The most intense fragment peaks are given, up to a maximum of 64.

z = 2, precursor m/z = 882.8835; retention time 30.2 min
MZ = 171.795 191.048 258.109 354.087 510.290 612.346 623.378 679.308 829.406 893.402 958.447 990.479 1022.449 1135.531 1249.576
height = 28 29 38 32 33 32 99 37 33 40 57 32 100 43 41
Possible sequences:
#1 ADAEENLEDVM[Oxidation]EEVR (probable)
Theoretical neutral mass: 1763.7520 Da
Explained intensity: 58%
Backbone bonds with an ion: 6 of 14
Protein: G-protein coupled receptor-associated protein LMBRD2 (Lmbrd2, Q8C561)
Species: Mus musculus
Neutral mass: 1763.752 Da
Order not fixed by the main ion series: A1-A3, D9-V10, M11-R15
Marked peaks: {"679.308": "y_5", "893.402": "y_7", "1022.449": "y_8", "1135.531": "y_9", "1249.576": "y_10", "258.109": "b_3", "829.406": "y_7-CH4SO", "958.447": "y_8-CH4SO"}

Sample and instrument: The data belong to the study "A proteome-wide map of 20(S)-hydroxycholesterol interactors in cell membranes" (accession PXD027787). Organism: Mus musculus. Sample details: strain: NIH3T3; material: cell lysate; extract: biotinylated 20(S)-hydroxycholesterol probe pulldown. Proteins were subjected to digestion with trypsin. Fragmentation used: HCD.